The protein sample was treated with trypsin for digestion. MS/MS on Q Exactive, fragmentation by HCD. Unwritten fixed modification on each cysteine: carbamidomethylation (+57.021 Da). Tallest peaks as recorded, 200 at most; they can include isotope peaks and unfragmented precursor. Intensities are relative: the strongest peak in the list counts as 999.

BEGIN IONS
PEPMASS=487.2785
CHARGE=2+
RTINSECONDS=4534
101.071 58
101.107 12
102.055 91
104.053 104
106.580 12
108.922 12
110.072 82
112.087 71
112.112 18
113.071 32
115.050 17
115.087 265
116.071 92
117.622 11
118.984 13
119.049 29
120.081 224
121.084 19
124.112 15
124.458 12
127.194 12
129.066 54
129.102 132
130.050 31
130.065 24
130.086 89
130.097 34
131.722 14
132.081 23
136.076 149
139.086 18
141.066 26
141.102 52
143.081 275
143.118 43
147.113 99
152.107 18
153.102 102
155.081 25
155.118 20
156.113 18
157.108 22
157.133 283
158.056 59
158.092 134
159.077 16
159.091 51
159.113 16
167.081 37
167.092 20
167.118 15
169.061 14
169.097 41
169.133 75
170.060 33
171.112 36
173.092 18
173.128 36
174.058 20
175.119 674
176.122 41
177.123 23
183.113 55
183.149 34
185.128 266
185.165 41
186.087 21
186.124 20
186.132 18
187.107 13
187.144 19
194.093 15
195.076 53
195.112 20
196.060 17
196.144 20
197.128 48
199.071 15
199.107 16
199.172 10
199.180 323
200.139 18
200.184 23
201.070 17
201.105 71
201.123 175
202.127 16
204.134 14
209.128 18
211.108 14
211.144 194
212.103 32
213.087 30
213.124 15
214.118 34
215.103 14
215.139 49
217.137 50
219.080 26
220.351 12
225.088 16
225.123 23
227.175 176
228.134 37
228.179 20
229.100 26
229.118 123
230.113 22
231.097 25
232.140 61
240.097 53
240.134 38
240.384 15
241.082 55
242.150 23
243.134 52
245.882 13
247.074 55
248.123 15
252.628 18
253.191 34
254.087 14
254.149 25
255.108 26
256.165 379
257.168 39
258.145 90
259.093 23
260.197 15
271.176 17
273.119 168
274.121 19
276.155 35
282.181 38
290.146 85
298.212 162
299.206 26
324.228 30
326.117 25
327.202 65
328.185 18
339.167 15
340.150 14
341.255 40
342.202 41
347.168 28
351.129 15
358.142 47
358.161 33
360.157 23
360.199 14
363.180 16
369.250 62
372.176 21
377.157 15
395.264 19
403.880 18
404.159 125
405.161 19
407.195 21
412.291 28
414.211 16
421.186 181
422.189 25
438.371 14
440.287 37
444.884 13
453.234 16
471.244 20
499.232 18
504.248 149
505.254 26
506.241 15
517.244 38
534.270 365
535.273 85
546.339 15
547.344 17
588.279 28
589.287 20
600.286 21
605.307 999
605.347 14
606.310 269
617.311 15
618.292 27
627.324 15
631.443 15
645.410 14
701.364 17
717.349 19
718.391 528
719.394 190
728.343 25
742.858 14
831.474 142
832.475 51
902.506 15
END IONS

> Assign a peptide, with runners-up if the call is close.
AALLALMDR (99%)

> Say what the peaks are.
104.053 imm(M), 112.087 imm(R-NH3), 115.087 a2, 143.081 b2, 157.108 y1-H2O, 157.133 AL-CO internal, 158.092 y1-NH3, 175.119 y1, 176.122 y1 M+1, 185.128 AL internal, 199.180 LL-CO internal, 200.184 LL-CO internal M+1, 219.080 MD-CO internal, 227.175 LL internal, 228.179 LL internal M+1, 247.074 MD internal, 256.165 b3, 257.168 b3 M+1, 273.119 y2-NH3, 274.121 y2-NH3 M+1, 290.146 y2, 298.212 ALL internal, 341.255 a4, 360.157 LMD internal, 369.250 b4, 404.159 y3-NH3, 405.161 y3-NH3 M+1, 412.291 a5, 421.186 y3, 422.189 y3 M+1, 440.287 b5, 517.244 y4-NH3, 534.270 y4, 535.273 y4 M+1, 588.279 y5-NH3, 589.287 y5-NH3 M+1, 605.307 y5, 606.310 y5 M+1, 701.364 y6-NH3, 718.391 y6, 719.394 y6 M+1, 831.474 y7, 832.475 y7 M+1, 902.506 y8

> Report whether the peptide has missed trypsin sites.
Zero.